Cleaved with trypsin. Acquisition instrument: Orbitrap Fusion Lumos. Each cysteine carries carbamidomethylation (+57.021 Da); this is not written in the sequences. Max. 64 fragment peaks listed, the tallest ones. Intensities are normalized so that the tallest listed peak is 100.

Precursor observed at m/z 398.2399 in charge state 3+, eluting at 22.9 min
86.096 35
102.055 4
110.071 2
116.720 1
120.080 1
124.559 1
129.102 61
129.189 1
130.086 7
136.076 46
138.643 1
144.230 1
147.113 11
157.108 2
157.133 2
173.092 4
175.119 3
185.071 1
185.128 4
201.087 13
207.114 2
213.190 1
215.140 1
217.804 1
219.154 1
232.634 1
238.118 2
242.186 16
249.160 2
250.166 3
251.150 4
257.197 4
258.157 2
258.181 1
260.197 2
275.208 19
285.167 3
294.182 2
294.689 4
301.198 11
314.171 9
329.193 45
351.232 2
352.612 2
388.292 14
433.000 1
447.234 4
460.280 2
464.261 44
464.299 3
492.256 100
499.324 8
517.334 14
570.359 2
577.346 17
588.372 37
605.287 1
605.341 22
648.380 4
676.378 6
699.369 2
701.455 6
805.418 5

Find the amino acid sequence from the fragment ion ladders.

The precursor appears at m/z 398.2399 with charge 3+; its neutral mass is 1191.698 Da.

y series read C-terminus first; origin at water plus a proton (19.018):
y1 147.113: +128.095 = K
y2 275.208: +128.095 = K
y3 388.292: +113.084 = L/I
y4 517.334: +129.042 = E
y5 588.372: +71.038 = A
y6 701.455: +113.083 = L/I
Last y ion to whole peptide (MH+): 491.25 = a gap (residues unknown)

b series, N-terminal residue first, counted from a proton (1.007):
b2 258.157: +257.150 = a gap that fits E + K, or R + T (order open)
b3 329.193: +71.036 = A
b4 492.256: +163.063 = Y
b5 605.341: +113.085 = L/I
b6 676.378: +71.037 = A
b7 805.418: +129.040 = E
Spacing between the final b ion and MH+ minus water: 369.28 = a gap (residues unknown)

Together the steps give (257.150 Da)AYLAELKK, with each open stretch written as its mass. I and L are not distinguished.

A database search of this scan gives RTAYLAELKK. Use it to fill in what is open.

- RT: calculated 257.149, observed 257.150
Whole peptide: calculated 1191.698 Da, measured 1191.698.

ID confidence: confident
Fragment annotation:
| m/z | ion |
|---|---|
| 86.096 | imm. L/I |
| 102.055 | imm. E |
| 129.102 | y1-18 |
| 130.086 | y1-17 |
| 136.076 | imm. Y |
| 147.113 | y1 |
| 157.133 | internal LA-28 |
| 173.092 | internal TA |
| 185.128 | internal LA |
| 201.087 | internal AE |
| 238.118 | b4-17^2 |
| 242.186 | internal LK |
| 250.166 | y4-18^2 |
| 257.197 | y2-18 |
| 258.157 | b2 |
| 258.181 | y2-17 |
| 275.208 | y2 |
| 294.689 | y5^2 |
| 301.198 | a3 |
| 314.171 | internal LAE |
| 329.193 | b3 |
| 351.232 | y6^2 |
| 388.292 | y3 |
| 464.261 | a4 |
| 492.256 | b4 |
| 499.324 | y4-18 |
| 517.334 | y4 |
| 570.359 | y5-18 |
| 577.346 | a5 |
| 588.372 | y5 |
| 605.341 | b5 |
| 648.380 | a6 |
| 676.378 | b6 |
| 701.455 | y6 |
| 805.418 | b7 |